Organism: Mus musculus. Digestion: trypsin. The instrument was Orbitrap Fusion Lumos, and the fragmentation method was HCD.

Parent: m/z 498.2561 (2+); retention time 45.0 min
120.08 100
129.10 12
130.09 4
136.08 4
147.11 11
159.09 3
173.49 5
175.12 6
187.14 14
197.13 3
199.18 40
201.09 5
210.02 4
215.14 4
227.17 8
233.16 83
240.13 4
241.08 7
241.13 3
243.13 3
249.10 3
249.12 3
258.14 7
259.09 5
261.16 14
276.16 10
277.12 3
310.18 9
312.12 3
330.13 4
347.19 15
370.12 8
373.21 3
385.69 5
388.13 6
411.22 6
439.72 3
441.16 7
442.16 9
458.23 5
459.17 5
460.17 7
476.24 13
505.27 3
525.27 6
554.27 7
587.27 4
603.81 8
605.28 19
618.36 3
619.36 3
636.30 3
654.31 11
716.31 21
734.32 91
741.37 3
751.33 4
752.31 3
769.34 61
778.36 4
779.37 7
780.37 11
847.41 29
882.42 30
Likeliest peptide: ILDENTYK (very high)
Error: +0.5 ppm | Share of listed intensity explained: 27% | Bond coverage: 7 of 7 | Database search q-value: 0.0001 | Protein: Transmembrane protein 106A (Tmem106a, Q8VC04) | Residues: 198-205 | Stretches of unproven order: none
Peak identities: {"129.10": "y1-H2O", "130.09": "y1-NH3", "136.08": "immonium Y", "147.11": "y1", "199.18": "a2", "227.17": "b2", "310.18": "y2", "411.22": "y3", "460.17": "int. DENT", "525.27": "y4", "636.30": "y5-H2O", "654.31": "y5", "751.33": "y6-H2O", "752.31": "y6-NH3", "769.34": "y6", "882.42": "y7"}